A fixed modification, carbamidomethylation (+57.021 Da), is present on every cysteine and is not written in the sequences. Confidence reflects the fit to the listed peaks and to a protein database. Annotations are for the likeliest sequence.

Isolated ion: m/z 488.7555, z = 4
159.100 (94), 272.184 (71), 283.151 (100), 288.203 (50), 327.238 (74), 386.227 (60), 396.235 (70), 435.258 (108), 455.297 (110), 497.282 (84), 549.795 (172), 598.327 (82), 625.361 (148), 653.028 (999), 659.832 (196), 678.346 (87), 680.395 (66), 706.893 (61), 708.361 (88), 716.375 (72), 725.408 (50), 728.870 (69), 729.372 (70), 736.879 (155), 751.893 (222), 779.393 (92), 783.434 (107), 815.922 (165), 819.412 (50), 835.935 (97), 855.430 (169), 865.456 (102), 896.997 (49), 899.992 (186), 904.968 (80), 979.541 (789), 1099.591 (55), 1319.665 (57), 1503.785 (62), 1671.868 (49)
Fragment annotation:
| m/z | ion |
|---|---|
| 288.203 | y2+ +IR |
| 159.100 | z1+ +R |
| 272.184 | z2+ +I |
| 680.395 | z6+ |
| 549.795 | z10++ |
| 678.346 | z12++ +QE |
| 728.870 | z13++ +T |
| 779.393 | z14++ +T |
| 835.935 | z15++ +L |
| 283.151 | c3+ +GAH |
| 396.235 | c4+ +L |
| 497.282 | c5+ +T |
| 598.327 | c6+ +T |
| 855.430 | c8+ +QE |
| 729.372 | c14++ |
| 1099.591 | z10+H+ |
| 1671.868 | z15+H+ |
Top candidate: GAHLTTQEM[Oxidation]LSALASHIR
Match probability: 99%
PTMs: oxidation on M9
Chemical formula: C82H138N26O27S
Error: -0.8 ppm
Matched intensity: 27%
Bonds covered: 9 of 17
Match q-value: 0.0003
From protein: Large ribosomal subunit protein mL53 (Mrpl53, Q9D1H8)
Taxon: Mus musculus
Precursor neutral mass: 1950.993 Da
Stretches of unproven order: G1-H3, Q7-E8, M9-A12, L13-A14, S15-H16

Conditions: Organism(s): Mus musculus. Recorded for this sample: material: hippocampal synaptosomes; treatment: DSSO cross-linking. Enzymatic digestion was performed using trypsin. How were the spectra acquired? On LTQ Orbitrap, using ETD.